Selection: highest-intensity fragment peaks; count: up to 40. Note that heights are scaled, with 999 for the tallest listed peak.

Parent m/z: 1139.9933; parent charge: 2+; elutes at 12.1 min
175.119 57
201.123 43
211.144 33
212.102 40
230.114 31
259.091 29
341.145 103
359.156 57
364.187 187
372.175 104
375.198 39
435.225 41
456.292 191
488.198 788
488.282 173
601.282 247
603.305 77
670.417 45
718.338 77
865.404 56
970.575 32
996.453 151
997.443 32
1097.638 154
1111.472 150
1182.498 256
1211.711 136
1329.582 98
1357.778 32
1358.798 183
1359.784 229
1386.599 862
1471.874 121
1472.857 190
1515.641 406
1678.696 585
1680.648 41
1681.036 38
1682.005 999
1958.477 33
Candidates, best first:
1) (cam)-ATEEIYEGFADMFDDLAER 70%
Precursor neutral mass: 2277.972 Da
Matched peaks:
175.119 57 y(1)
201.123 43 ?
211.144 33 ?
212.102 40 b(2)-H2O
230.114 31 b(2)
259.091 29 EE internal
341.145 103 b(3)-H2O
359.156 57 b(3)
364.187 187 ?
372.175 104 EEI internal
375.198 39 y(3)
435.225 41 ?
456.292 191 ?
488.198 788 b(4)
488.282 173 y(4)
601.282 247 b(5)
603.305 77 y(5)
670.417 45 ?
718.338 77 y(6)
865.404 56 y(7)
970.575 32 ?
996.453 151 y(8)
997.443 32 ?
1097.638 154 ?
1111.472 150 y(9)
1182.498 256 y(10)
1211.711 136 ?
1329.582 98 y(11)
1357.778 32 ?
1358.798 183 ?
1359.784 229 ?
1386.599 862 y(12)
1471.874 121 ?
1472.857 190 ?
1515.641 406 y(13)
1678.696 585 y(14)
1680.648 41 ?
1681.036 38 ?
1682.005 999 ?
1958.477 33 ?

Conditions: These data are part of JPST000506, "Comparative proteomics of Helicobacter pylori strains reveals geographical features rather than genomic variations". Recorded for this sample: organism: Helicobacter pylori. Protease for the digest: trypsin.